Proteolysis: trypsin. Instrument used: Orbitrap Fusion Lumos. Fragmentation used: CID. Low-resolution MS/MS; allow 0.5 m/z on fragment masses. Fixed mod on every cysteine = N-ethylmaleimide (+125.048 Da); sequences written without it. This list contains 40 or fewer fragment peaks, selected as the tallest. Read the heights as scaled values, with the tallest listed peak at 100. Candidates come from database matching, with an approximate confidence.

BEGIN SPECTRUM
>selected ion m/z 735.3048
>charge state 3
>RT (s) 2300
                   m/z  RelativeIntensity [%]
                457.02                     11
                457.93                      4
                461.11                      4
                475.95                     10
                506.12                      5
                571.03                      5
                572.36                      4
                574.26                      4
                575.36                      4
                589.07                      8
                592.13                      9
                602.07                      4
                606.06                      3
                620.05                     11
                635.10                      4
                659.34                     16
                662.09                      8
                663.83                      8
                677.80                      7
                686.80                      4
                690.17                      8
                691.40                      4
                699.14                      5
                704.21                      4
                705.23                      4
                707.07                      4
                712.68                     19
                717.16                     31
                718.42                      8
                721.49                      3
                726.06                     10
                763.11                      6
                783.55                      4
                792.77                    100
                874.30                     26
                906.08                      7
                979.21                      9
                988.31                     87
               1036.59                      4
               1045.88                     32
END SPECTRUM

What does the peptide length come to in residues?
A total of 18 residues.

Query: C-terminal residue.
Arginine, i.e. R.

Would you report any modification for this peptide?
Nope.

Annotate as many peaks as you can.
792.77 -> y14²⁺, 988.31 -> y16²⁺, 1045.88 -> y17²⁺, 717.16 -> b5, 874.30 -> y15²⁺ or y7-H2O, 712.68 -> b12-NH3²⁺ or b12-H2O²⁺, 659.34 -> y16³⁺, 457.02 -> b3, 620.05 -> b4, 979.21 -> y8, 592.13 -> a4, 662.09 -> y5, 699.14 -> b5-H2O, 686.80 -> y12²⁺, 602.07 -> b4-H2O, 457.93 -> b3 iso1

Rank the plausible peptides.
IDCYPDQHGASETSCTAR
Est. probability: 99%

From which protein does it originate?
Sucrase-isomaltase, intestinal (Mgam, A0A571BF69), residues 2727 to 2744.

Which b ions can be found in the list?
b3, b4 and b5.